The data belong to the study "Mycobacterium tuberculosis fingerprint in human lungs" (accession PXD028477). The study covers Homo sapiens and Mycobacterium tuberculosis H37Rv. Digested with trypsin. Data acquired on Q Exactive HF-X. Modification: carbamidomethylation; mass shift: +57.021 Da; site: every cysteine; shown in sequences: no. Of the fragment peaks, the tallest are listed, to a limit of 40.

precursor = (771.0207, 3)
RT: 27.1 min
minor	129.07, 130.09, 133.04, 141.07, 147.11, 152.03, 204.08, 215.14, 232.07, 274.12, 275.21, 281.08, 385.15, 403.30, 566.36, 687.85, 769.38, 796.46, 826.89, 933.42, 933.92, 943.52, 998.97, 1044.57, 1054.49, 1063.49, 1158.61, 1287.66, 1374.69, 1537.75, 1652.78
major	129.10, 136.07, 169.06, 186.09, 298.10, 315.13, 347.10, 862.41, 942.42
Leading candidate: GQELCADYSENTFTEYKKK
Certainty: 0.99
Modifications: only the fixed ones
Bond coverage: 16 of 18
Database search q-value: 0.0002
Neutral mass: 2310.040 Da
Stretches of unproven order: G1-Q2, T14-E15
Peak identities:
147.11,y1
275.21,y2
403.30,y3
566.36,y4
796.46,y6
943.52,y7
1044.57,y8
1158.61,y9
1287.66,y10
1374.69,y11
687.85,y11^2
1537.75,y12
769.38,y12^2
1652.78,y13
826.89,y13^2
862.41,y14^2
942.42,y15^2
998.97,y16^2
1063.49,y17^2
186.09,b2
315.13,b3
129.10,y1-18
130.09,y1-17
933.42,y15-18^2
933.92,y15-17^2
1054.49,y17-18^2
169.06,b2-17
298.10,b3-17
204.08,CA-28 internal
232.07,CA internal
274.12,LC internal
347.10,CAD internal
133.04,imm(C(cam))
136.07,imm(Y)